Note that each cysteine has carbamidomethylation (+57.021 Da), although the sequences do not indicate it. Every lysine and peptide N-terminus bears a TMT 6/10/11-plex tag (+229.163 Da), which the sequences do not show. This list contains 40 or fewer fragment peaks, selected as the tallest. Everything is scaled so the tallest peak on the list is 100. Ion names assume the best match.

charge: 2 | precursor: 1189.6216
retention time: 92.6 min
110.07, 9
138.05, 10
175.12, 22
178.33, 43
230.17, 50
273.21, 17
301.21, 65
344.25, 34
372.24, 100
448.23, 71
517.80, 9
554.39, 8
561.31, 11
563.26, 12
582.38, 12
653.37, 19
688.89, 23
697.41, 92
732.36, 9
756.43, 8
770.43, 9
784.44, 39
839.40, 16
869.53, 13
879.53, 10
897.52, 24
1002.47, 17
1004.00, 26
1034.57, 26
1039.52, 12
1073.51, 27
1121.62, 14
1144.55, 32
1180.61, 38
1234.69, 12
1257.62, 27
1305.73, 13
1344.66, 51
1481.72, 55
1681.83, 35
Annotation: 110.07 H immonium, 175.12 y1, 230.17 tag ion, 273.21 a1, 301.21 b1, 344.25 a2, 372.24 b2, 448.23 y3, 554.39 a4, 561.31 b9^2, 563.26 y4, 582.38 b4, 653.37 b11^2, 688.89 b12^2, 697.41 b5, 732.36 y12-18^2, 784.44 b6, 839.40 y6, 869.53 a7, 897.52 b7, 1002.47 y7, 1004.00 y17^2, 1034.57 b8, 1039.52 y18^2, 1073.51 y8, 1121.62 b9, 1144.55 y9, 1180.61 p-18^2, 1234.69 b10, 1257.62 y10, 1305.73 b11, 1344.66 y11, 1481.72 y12, 1681.83 y14
Candidates, best first:
- AAPLDSIHSLAAYYIDCIR | 99%
Modified residues: only the fixed ones; Chemical formula: C104[13C]4H169N26[15N]O31S; Precursor mass error: -0.7 ppm; Bond coverage: 15 of 18; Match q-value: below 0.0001; Protein match: Fatty acid synthase (FASN, P49327); Residues: 2276-2294; Protein's organism: Homo sapiens; Neutral mass: 2377.229 Da; Residues whose order the peaks leave open: P3-L4, Y14-I15, C17-I18

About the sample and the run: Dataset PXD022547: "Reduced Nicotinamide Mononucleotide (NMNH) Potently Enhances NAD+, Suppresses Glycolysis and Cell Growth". Sample source (organism): Homo sapiens. Experimental condition: material: cultured cells. Digestion was done with trypsin. Fragmentation: HCD; instrument: Orbitrap Fusion Lumos.